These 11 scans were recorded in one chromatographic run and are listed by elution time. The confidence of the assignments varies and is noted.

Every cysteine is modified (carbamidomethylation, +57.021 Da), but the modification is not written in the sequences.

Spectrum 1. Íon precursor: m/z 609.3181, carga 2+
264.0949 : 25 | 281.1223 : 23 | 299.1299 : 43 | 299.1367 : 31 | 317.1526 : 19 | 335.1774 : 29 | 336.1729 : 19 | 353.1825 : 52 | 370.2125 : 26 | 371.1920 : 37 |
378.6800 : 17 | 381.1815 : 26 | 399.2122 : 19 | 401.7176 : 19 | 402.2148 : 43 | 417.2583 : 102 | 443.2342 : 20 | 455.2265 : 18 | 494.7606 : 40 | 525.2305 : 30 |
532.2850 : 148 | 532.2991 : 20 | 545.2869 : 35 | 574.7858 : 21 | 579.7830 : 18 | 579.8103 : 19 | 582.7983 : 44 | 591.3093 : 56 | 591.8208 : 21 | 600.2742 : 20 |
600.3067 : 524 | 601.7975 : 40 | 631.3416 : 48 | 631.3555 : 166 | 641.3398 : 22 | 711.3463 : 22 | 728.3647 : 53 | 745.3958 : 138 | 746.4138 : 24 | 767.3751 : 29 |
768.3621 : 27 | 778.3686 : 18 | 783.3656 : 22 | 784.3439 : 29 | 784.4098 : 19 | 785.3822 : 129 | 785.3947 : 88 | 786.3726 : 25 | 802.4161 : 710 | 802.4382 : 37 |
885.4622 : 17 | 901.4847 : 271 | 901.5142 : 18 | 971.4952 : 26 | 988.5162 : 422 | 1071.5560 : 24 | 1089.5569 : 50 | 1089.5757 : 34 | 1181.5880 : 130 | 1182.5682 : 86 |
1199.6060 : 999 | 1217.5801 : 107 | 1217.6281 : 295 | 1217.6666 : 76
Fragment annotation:
ion	m/z
y3	417.2583
y4	532.2850
y5	631.3555
y6	745.3958
y7	802.4161
y7 2+	401.7176
y8	901.4847
y9	988.5162
y9 2+	494.7606
y10	1089.5569
y10 2+	545.2869
y6-NH3	728.3647
y7-H2O	784.4098
y7-NH3	785.3947
y9-NH3	971.4952
y10-H2O	1071.5560
b3-H2O	299.1367
b5-H2O	455.2265
b8-H2O	783.3656
b8-NH3	784.3439
precursor-H2O 2+	600.3067
precursor	1217.6281
Possible peptides:
#1 QTSVGNVDNKR	secure, 99%
Formula: C48H84N18O19
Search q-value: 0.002
Stretches of unproven order: N9-R11

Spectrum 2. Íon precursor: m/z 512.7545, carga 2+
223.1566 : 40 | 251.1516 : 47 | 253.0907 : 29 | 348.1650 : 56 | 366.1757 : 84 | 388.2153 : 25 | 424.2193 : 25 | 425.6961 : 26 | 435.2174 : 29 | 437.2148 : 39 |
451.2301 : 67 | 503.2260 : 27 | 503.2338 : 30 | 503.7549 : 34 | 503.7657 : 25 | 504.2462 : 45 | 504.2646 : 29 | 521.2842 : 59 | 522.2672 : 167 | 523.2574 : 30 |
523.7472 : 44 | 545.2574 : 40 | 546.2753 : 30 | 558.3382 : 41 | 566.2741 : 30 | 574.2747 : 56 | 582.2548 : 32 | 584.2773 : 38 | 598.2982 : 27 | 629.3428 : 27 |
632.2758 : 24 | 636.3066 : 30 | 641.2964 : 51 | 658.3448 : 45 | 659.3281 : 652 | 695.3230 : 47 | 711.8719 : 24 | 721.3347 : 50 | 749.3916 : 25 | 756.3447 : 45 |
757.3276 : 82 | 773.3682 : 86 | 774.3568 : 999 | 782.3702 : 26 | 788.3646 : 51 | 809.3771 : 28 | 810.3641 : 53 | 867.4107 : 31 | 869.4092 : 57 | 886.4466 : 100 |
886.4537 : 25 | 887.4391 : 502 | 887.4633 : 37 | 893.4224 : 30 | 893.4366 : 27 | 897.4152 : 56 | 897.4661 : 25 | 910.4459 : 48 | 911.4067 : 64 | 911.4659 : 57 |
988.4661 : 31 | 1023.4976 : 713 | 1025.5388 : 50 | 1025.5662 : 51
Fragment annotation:
ion	m/z
y3	451.2301
y4	522.2672
y5	659.3281
y6	774.3568
y7	887.4391
b2	251.1516
b3	366.1757
b4	503.2338
b5	574.2747
b6	721.3347
b7 2+	425.6961
y6-H2O	756.3447
y6-NH3	757.3276
y7-H2O 2+	435.2174
b3-H2O	348.1650
a2	223.1566
a5	546.2753
precursor-H2O 2+	503.7549
precursor-NH3 2+	504.2462
internal LDHA	437.2148
Possible peptides:
#1 HLDHAFQ(+0.98)R	probable, 90%
Formula: C45H65N15O13
Taxon: Chryseobacterium nematophagum
Stretches of unproven order: none

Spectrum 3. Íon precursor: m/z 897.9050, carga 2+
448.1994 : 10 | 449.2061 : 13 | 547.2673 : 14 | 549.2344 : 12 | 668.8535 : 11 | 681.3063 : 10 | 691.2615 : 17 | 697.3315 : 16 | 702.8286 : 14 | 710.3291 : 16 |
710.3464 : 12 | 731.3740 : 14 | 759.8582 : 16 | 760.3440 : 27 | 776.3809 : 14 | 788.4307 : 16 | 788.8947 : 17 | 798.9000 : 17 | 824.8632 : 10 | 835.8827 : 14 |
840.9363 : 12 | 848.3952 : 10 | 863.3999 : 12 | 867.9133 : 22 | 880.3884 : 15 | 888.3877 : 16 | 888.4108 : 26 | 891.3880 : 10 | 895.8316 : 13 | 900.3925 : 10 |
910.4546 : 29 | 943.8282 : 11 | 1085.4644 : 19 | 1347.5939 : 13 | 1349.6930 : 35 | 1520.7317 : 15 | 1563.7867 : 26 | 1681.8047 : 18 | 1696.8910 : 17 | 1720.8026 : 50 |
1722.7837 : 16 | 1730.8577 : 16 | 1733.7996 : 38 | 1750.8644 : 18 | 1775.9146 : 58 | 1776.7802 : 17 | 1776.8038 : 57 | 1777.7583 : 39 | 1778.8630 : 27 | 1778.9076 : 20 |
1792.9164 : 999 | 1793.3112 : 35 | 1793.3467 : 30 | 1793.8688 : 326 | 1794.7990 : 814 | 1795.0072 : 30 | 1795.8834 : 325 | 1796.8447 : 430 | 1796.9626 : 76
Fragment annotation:
ion	m/z
y4	448.1994
y5	547.2673
y6	710.3291
y8	910.4546
y13 2+	702.8286
y15 2+	759.8582
b7	691.2615
b11	1085.4644
b13	1347.5939
b16 2+	824.8632
precursor	1794.7990
Possible peptides:
#1 FQ(+0.98)GGDNAGHTVYVGDEK	uncertain, 40%
#2 FQGGDN(+0.98)AGHTVYVGDEK	outside chance, 20%

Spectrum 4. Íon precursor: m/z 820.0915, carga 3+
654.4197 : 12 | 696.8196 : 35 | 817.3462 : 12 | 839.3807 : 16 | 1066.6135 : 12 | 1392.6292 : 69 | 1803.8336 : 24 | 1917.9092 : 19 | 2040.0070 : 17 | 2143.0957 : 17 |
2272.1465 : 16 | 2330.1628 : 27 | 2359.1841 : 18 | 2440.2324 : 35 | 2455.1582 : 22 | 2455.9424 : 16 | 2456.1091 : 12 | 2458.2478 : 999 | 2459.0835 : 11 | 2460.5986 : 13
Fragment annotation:
ion	m/z
y11	1392.6292
y11 2+	696.8196
y15	1803.8336
y18	2143.0957
y19	2272.1465
y20	2359.1841
b10	1066.6135
precursor	2458.2478
Possible peptides:
#1 VSQ(+0.98)LLIKPADPNCTVCKDDRK	outside chance, 25%
#2 VSQLLIKPADPNCTVCKDDRK isolated at M+1	outside chance, 15%

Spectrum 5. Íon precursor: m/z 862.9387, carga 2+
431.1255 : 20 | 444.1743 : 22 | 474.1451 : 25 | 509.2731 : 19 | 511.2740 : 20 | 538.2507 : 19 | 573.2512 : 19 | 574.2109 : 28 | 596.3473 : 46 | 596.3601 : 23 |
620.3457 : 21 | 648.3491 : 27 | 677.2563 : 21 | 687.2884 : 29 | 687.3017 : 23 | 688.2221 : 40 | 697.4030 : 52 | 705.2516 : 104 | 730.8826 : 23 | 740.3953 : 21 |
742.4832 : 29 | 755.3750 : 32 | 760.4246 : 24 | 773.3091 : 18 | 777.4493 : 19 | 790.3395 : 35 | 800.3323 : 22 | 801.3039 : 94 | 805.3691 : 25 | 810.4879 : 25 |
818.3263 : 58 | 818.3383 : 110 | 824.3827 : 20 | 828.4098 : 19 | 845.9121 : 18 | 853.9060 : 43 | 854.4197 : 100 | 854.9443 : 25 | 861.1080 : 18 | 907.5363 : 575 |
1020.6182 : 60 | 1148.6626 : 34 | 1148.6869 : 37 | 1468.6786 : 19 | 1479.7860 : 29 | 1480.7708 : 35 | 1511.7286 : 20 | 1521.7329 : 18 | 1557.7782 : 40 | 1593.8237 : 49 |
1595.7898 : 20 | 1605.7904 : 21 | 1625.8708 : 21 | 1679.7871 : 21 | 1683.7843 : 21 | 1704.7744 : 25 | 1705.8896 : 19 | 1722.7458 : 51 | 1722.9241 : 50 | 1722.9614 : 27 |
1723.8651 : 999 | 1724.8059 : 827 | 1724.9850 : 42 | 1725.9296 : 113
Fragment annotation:
ion	m/z
y5	596.3473
y6	697.4030
y7	810.4879
y8	907.5363
y9	1020.6182
y10	1148.6869
y13	1479.7860
y13 2+	740.3953
y14	1593.8237
b6	705.2516
b7	818.3383
b4-NH3	431.1255
b6-NH3	688.2221
b7-H2O	800.3323
b7-NH3	801.3039
a6	677.2563
a7	790.3395
precursor-NH3 2+	854.4197
internal PLTAQH	648.3491
Possible peptides:
#1 MNSDQ(+0.98)QIPLTAQHLK	probable, 85%
Formula: C73H121N21O25S
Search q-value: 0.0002
Stretches of unproven order: S3-Q5, A11-K15

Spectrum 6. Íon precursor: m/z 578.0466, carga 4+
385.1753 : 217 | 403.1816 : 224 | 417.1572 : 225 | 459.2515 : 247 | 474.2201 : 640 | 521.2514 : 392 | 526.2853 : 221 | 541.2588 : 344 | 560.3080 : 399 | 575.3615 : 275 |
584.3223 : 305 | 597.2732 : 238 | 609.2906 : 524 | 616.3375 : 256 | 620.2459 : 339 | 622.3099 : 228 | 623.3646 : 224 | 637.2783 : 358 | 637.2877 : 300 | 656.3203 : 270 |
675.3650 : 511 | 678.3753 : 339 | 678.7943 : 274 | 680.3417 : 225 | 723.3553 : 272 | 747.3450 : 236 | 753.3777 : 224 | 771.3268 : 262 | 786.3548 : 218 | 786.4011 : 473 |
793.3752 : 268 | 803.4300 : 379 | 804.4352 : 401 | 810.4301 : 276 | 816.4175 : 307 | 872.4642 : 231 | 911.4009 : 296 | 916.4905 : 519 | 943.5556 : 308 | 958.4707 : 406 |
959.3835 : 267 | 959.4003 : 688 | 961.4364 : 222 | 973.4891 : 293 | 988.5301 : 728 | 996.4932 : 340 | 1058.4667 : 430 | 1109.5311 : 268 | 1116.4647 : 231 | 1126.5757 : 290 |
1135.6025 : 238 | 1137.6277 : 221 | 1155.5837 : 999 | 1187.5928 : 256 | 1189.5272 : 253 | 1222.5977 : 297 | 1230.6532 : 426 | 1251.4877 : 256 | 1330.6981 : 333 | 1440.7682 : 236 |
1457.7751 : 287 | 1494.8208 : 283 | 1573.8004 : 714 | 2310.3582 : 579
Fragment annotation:
ion	m/z
y7	675.3650
y9 2+	459.2515
y10	988.5301
y12 2+	616.3375
y15	1573.8004
b3	403.1816
b4	474.2201
b5	637.2877
b10 2+	597.2732
b13 2+	753.3777
b17 2+	961.4364
y8-H2O	786.4011
y14-H2O	1440.7682
b3-H2O	385.1753
b5-NH3	620.2459
a5	609.2906
Possible peptides:
#1 HHQAYVDNLN(+0.98)KAIEGTELAGK	uncertain, 55%
#2 HHQAYVDN(+0.98)LNKAIEGTELAGK	uncertain, 40%

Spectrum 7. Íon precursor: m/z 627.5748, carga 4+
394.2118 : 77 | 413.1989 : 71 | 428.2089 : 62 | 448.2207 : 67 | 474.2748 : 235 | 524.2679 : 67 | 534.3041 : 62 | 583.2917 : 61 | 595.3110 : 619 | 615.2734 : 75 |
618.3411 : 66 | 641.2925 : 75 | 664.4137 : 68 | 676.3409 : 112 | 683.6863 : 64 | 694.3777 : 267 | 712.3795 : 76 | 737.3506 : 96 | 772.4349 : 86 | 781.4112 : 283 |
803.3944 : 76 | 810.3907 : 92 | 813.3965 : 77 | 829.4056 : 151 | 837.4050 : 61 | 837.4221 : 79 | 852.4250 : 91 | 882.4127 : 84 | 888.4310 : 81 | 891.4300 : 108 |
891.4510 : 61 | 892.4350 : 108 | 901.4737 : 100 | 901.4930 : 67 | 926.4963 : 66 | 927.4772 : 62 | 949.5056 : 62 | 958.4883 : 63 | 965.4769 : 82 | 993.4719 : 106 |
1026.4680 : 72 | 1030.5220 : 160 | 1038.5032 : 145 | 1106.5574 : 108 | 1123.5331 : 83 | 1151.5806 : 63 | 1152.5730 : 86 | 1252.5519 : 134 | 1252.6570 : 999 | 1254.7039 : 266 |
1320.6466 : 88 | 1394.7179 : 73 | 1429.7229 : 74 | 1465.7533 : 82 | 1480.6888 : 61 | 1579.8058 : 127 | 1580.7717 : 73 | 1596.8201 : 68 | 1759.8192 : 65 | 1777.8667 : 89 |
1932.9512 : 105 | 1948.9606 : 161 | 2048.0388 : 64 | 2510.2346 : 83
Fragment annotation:
ion	m/z
y4	524.2679
y5	595.3110
y6	694.3777
y7	781.4112
y18 3+	683.6863
y8-H2O	891.4510
y8-NH3	892.4350
y12-NH3	1320.6466
y17-NH3	1932.9512
b6-H2O	676.3409
b8-H2O	891.4300
b9-H2O	1038.5032
b10-H2O	1151.5806
b10-NH3	1152.5730
b12-H2O	1394.7179
b13-H2O	1465.7533
b14-NH3	1580.7717
Possible peptides:
#1 ENTLVHQSFIKDANQSVADYVK isolated at M+1	uncertain, 55%

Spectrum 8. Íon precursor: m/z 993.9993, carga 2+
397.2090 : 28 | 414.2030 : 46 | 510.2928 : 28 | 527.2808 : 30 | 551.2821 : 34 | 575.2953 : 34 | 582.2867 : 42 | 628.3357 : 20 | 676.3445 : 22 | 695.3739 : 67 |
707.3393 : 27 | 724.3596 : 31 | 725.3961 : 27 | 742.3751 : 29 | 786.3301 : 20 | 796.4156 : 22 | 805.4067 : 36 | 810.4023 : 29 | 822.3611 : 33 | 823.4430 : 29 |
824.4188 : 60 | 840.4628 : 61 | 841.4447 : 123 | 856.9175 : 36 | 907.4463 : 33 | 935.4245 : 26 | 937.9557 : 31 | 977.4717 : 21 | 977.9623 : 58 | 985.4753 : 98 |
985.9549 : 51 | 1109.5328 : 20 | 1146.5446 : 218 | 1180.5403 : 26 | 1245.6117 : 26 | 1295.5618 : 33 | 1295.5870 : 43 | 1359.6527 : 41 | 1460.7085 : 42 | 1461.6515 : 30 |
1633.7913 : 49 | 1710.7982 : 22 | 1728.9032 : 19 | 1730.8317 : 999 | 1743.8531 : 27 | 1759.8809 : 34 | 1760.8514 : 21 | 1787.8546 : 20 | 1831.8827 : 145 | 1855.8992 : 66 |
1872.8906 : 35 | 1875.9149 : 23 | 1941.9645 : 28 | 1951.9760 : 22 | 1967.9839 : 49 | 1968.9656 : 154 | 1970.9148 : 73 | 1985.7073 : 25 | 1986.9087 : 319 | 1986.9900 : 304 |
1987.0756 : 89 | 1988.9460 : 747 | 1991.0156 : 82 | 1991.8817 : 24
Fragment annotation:
ion	m/z
y6	707.3393
y7	822.3611
y10	1146.5446
y11	1245.6117
y12	1359.6527
y13	1460.7085
b4	414.2030
b5	527.2808
b6	628.3357
b7	742.3751
b8	841.4447
b7-H2O	724.3596
b8-H2O	823.4430
b8-NH3	824.4188
precursor-NH3 2+	985.4753
precursor	1986.9900
Possible peptides:
#1 ANQ(+0.98)VITNVPNIDMNSDLK	uncertain, 50%
#2 AN(+0.98)QVITNVPNIDMNSDLK	outside chance, 35%
Taxon: Chryseobacterium nematophagum

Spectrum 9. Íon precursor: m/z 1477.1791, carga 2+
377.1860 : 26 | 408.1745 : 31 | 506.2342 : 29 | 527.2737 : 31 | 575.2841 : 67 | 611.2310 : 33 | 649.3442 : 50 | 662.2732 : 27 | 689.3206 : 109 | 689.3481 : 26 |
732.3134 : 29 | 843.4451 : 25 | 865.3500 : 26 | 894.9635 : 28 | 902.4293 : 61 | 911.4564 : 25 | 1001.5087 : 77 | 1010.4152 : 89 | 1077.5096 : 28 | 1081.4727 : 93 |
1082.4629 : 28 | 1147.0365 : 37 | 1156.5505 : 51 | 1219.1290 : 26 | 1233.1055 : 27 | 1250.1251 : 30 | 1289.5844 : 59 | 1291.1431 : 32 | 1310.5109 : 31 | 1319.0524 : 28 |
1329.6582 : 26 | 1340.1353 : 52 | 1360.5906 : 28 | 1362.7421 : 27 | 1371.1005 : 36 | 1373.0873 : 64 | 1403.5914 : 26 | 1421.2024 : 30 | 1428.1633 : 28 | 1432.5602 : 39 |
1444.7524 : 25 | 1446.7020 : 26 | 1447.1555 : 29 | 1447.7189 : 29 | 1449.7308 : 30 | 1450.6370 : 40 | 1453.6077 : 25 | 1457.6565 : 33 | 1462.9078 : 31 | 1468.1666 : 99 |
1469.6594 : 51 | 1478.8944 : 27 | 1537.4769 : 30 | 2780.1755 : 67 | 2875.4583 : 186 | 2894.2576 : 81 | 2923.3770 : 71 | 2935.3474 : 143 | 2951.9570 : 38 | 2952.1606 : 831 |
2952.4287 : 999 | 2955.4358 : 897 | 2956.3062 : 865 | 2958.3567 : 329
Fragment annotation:
ion	m/z
y5	575.2841
y6	689.3206
y8	902.4293
y9	1001.5087
y14	1444.7524
b7	662.2732
b10	1010.4152
b11	1081.4727
b9-NH3	865.3500
precursor-H2O 2+	1468.1666
Possible peptides:
#1 GFAVGDN(+0.98)GYQAPSEDGSSVIVNVNPTSDR	favoured, 65%

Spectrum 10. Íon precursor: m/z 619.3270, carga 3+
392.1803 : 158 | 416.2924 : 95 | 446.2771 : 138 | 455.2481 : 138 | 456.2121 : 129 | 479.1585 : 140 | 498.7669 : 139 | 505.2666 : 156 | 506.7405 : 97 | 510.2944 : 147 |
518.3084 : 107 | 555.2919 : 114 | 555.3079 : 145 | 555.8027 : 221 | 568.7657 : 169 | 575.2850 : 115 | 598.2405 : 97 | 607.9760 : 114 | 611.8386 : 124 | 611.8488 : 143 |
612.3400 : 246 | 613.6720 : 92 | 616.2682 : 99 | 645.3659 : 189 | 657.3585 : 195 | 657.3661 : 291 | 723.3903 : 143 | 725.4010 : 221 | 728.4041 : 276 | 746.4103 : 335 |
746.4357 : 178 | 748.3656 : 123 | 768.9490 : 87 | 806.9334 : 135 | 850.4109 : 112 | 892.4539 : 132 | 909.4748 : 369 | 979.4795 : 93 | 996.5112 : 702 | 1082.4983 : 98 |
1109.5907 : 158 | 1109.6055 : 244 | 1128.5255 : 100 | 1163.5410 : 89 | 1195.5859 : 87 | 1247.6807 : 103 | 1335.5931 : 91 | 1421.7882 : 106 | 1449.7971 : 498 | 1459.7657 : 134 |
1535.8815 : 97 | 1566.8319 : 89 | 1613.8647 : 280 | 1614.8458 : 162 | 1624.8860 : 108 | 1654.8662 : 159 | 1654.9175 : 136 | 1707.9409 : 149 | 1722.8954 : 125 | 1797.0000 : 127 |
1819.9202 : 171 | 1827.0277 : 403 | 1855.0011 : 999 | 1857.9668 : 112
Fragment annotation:
ion	m/z
y3	416.2924
y5	645.3659
y6	746.4103
y7	909.4748
y7 2+	455.2481
y8	996.5112
y8 2+	498.7669
y9	1109.5907
y9 2+	555.3079
y10 2+	611.8386
y12	1449.7971
y12 2+	725.4010
y13 2+	806.9334
y6-H2O	728.4041
y7-NH3	892.4539
y8-NH3	979.4795
b5-H2O	616.2682
Possible peptides:
#1 NQ(+0.98)YNLLLSYTNDIRK	uncertain, 45%
#2 NQYNILLSYTNDIRK isolated at M+1	outside chance, 25%
#3 NQ(+0.98)YNILLSYTNDIRK	outside chance, 15%
#4 N(+0.98)QYNILLSYTNDIRK	outside chance, 15%

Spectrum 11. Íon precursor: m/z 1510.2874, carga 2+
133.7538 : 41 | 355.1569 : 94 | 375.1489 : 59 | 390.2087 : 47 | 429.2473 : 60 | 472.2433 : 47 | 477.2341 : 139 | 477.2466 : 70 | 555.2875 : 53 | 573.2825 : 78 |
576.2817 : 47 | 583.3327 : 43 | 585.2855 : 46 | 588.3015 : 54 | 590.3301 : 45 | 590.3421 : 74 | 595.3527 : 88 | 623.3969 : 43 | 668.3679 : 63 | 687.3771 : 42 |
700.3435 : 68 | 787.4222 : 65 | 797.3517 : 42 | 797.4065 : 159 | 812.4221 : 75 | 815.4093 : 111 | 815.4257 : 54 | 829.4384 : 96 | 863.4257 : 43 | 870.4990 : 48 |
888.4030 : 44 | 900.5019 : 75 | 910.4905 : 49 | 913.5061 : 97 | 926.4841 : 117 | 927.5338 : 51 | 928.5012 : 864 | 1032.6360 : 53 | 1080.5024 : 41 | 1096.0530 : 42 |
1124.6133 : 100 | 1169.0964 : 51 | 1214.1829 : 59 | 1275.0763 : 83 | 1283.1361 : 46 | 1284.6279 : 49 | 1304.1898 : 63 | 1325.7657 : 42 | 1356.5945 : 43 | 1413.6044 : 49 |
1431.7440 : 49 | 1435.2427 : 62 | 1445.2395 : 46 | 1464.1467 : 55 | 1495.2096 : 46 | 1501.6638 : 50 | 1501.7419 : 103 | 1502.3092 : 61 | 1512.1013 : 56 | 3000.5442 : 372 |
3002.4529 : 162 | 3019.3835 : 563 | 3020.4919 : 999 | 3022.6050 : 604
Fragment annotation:
ion	m/z
y3	390.2087
y4	477.2466
y5	590.3301
y8	863.4257
y12	1356.5945
b5	472.2433
b6	573.2825
b8	815.4093
b9	928.5012
b11	1124.6133
b6-H2O	555.2875
b7-H2O	668.3679
b8-H2O	797.4065
b9-H2O	910.4905
a8	787.4222
a9	900.5019
internal SETG	375.1489
Possible peptides:
#1 VLSDGTIEIPVVVNIIYNSETGDISNTR isolated at M+1	uncertain, 55%
#2 VLSDGTIEIPVVVN(+0.98)IIYNSETGDISNTR	outside chance, 30%

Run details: The sample was sourced from Chryseobacterium nematophagum. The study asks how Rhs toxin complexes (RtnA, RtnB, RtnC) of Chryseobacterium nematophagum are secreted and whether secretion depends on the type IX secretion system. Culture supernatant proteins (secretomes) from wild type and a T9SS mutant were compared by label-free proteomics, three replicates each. The sample: material: culture supernatant (secreted proteins); time: overnight culture; extract: TCA precipitation. Proteins were subjected to digestion with trypsin. MS used: timsTOF HT.